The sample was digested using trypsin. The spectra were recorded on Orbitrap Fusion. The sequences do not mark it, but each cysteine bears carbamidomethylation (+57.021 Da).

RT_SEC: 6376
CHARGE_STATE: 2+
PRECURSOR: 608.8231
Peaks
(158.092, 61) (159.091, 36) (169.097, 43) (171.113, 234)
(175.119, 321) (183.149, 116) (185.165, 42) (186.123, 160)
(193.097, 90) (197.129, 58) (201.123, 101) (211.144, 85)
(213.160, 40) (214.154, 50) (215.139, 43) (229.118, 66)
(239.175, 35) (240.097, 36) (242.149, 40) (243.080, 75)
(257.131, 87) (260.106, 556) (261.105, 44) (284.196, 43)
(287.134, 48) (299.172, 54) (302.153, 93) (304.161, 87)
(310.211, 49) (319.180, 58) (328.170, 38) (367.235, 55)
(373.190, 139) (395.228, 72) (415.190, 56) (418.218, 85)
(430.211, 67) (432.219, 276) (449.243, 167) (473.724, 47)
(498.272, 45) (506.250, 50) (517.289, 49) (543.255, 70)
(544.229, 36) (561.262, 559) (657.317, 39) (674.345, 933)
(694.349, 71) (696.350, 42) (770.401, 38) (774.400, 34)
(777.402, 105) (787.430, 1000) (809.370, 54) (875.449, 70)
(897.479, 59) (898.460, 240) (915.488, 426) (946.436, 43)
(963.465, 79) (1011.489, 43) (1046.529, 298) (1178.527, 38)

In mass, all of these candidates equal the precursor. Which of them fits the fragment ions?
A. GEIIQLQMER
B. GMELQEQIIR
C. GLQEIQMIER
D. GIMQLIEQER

Pick D, GIMQLIEQER.

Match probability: 0.99
What each peak is:
  158.092 y1-NH3
  171.113 b2
  175.119 y1
  214.154 QL-CO internal
  242.149 QL internal
  260.106 MQ internal
  287.134 y2-NH3
  302.153 b3
  304.161 y2
  373.190 IMQ internal
  415.190 y3-NH3
  430.211 b4
  432.219 y3
  449.243 y7-H2O++
  543.255 y4-H2O
  561.262 y4
  657.317 y5-NH3
  674.345 y5
  770.401 y6-NH3
  787.430 y6
  897.479 y7-H2O
  898.460 y7-NH3
  915.488 y7
  1046.529 y8
Probable second peptide in the scan: NVFGHTVQLDPMKGEPYVWGR/4 at m/z 608.31, with y3 418.218, y4 517.289, y6 777.402, y8 963.465